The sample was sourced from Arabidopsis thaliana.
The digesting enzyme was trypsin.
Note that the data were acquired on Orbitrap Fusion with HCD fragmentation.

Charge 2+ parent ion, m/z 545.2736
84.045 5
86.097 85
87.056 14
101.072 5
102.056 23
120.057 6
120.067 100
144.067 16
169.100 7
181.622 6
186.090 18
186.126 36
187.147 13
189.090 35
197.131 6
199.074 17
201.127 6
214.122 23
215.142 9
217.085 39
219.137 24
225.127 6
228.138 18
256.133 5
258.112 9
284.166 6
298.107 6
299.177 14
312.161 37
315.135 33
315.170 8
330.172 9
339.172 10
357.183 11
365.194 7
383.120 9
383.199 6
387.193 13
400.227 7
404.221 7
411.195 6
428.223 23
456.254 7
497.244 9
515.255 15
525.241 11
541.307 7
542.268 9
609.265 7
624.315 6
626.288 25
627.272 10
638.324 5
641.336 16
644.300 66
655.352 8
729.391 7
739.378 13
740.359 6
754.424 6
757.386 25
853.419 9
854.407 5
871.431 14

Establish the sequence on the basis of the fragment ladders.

The neutral mass of the precursor (m/z 545.2736, 2+) is 1088.533 Da.

b ions, from the N-terminus, starting at a proton (1.007):
b2 217.085: +216.078 = a gap that fits C + L/I, or D + T, or E + S (order open)
b3 330.172: +113.087 = L/I
b4 387.193: +57.021 = G
b5 515.255: +128.062 = Q
b6 644.300: +129.045 = E
b7 757.386: +113.086 = L/I
b8 871.431: +114.045 = N
The whole peptide (MH+ - H2O) lies 200.10 above the last b ion, matching a gap that fits A + E, or L/I + S, or T + V (order open)

Partial sequence: <216.078>LGQELN<200.10>. Read L as L or I.

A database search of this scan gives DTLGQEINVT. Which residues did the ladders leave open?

216.078: DT, 216.075 by calculation
200.10: VT, 200.116 by calculation
Whole peptide: calculated 1088.535 Da, measured 1088.533.

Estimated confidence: near certain
What each peak is: imm(E-H2O) 84.045; imm(L/I) 86.097; imm(N) 87.056; imm(Q) 101.072; y1-H2O 102.056; y1 120.067; int GQ 186.090; int NV-CO 186.126; int TL-CO 187.147; a2 189.090; int TL-H2O 197.131; b2-H2O 199.074; y2-H2O 201.127; int NV 214.122; int TL 215.142; b2 217.085; y2 219.137; int IN 228.138; int QE 258.112; int LGQ 299.177; b3-H2O 312.161; int GQE 315.135; y3-H2O 315.170; b3 330.172; int EIN-H2O 339.172; int EIN 357.183; b4 387.193; int TLGQ 400.227; int LGQE 428.223; int EINV 456.254; b5-H2O 497.244; b5 515.255; b6-H2O 626.288; b6-NH3 627.272; b6 644.300; a7 729.391; b7-H2O 739.378; b7-NH3 740.359; b7 757.386; b8-H2O 853.419; b8-NH3 854.407; b8 871.431